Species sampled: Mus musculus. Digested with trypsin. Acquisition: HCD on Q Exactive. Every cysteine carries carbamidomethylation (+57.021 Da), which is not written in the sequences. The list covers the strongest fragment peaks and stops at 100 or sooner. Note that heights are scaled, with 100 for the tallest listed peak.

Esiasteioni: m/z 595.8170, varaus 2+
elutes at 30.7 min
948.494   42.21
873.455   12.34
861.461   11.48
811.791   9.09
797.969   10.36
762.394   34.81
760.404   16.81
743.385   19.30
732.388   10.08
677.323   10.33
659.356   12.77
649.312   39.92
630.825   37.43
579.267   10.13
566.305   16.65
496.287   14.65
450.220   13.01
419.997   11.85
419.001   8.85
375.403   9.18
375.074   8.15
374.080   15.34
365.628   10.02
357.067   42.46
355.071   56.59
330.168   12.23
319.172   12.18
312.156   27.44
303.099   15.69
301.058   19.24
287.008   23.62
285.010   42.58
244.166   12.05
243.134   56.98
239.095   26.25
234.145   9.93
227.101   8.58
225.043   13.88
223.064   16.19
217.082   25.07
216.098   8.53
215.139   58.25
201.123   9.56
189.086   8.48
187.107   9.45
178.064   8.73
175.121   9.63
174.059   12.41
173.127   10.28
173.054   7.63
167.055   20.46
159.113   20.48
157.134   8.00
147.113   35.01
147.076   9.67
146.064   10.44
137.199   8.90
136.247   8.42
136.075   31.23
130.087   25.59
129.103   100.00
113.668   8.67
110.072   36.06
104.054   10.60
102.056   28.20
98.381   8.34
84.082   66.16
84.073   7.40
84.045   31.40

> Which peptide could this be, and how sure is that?
LESVIAQESSK
Match confidence: 0.99
Could also be: nothing close

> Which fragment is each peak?
147.113	y1
234.145	y2
450.220	y4
649.312	y6
762.394	y7
861.461	y8
948.494	y9
243.134	b2
330.168	b3
129.103	y1-H2O
130.087	y1-NH3
312.156	b3-H2O
215.139	a2
84.045	immonium E-H2O
84.082	immonium K-NH3
102.056	immonium E

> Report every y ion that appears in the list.
y1, y2, y4, y6, y7, y8 and y9.

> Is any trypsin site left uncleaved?
None present.

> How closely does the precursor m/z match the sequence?
We calculate m/z 595.8168, so the error is +0.3 ppm.